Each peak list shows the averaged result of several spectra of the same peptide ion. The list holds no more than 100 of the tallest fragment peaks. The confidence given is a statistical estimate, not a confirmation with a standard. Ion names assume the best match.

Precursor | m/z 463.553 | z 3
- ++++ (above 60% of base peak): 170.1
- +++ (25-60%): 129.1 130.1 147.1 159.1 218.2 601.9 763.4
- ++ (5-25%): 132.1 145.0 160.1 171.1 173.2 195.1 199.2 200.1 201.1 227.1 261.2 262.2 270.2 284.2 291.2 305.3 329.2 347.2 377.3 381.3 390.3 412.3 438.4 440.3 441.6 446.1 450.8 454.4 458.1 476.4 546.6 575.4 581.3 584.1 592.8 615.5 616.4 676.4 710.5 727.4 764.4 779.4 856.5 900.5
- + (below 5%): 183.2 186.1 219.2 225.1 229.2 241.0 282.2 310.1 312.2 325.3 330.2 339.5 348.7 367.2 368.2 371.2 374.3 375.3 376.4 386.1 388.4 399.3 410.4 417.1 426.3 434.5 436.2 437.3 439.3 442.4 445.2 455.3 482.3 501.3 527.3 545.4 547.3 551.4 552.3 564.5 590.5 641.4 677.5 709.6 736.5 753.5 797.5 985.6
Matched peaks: {"147.1": "y1", "218.2": "y2", "347.2": "y3", "575.4": "y5", "676.4": "y6", "763.4": "y7", "900.5": "y8", "450.8": "y8++", "501.3": "y9++", "601.9": "y12++", "129.1": "y1-H2O", "130.1": "y1-NH3", "200.1": "y2-H2O", "329.2": "y3-H2O", "592.8": "y12-H2O++", "159.1": "imm W", "677.5": "y6 M+1", "764.4": "y7 M+1"}
Candidates:
1. WGGSTHSTVEEAK, probability 99%
Modified residues: none; Monoisotopic mass: 1387.6368 Da; Bond coverage: 9 of 12; Order not fixed by the main ion series: G2-S4, V9-E10

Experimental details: Sample: Zea mays. Fragmentation method: HCD. Fragment tolerance: 0.5 m/z.